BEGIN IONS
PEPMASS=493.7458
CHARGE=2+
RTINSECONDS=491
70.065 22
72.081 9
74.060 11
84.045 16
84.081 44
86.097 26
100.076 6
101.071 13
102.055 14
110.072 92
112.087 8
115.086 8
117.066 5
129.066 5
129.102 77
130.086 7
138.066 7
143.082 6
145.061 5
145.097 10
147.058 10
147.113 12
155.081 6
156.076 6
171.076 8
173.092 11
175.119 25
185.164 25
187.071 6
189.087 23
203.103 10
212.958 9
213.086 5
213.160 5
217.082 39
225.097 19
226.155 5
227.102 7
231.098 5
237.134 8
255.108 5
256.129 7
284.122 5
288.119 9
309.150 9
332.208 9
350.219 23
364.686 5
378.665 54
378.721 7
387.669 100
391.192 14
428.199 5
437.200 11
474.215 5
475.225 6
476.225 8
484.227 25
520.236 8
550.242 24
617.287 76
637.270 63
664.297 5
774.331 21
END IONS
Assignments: 72.081 is immonium V | 86.097 is immonium L/I | 110.072 is immonium H | 112.087 is immonium R-NH3 | 117.066 is internal SG-CO | 145.061 is internal SG | 175.119 is y1 | 185.164 is a2 | 213.160 is b2 | 225.097 is internal HS | 237.134 is internal VH | 332.208 is b3-H2O | 350.219 is b3 | 378.665 is y7-H2O++ | 387.669 is y7++ | 428.199 is y8-H2O++ | 437.200 is y8++ | 550.242 is y5 | 637.270 is y6 | 774.331 is y7
Top candidate: LVHSGSGC(+71.04)R (confidence 0.99)
Modifications: propionamide on C8; Molecular formula: C39H67N15O13S; Calculated monoisotopic mass: 985.4763 Da; Mass error: +0.7 ppm; Source protein: Beta-2-syntrophin (SNTB2, F6QN89); Protein's organism: Bos taurus; Neutral mass: 985.477 Da; Residues whose order the peaks leave open: G5-C8

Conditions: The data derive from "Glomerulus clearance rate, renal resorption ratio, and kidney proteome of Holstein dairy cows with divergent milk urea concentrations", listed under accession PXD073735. Origin (species): Bos taurus. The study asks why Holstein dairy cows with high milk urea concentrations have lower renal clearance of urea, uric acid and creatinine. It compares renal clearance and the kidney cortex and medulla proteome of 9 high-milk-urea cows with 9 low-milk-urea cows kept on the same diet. Recorded for this sample: strain: German Holstein; material: kidney cortex and medulla; medium: total mixed ration, 15% crude protein. Digestion of the proteins employed trypsin. The mass spectrometer used for acquisition was Q Exactive HF.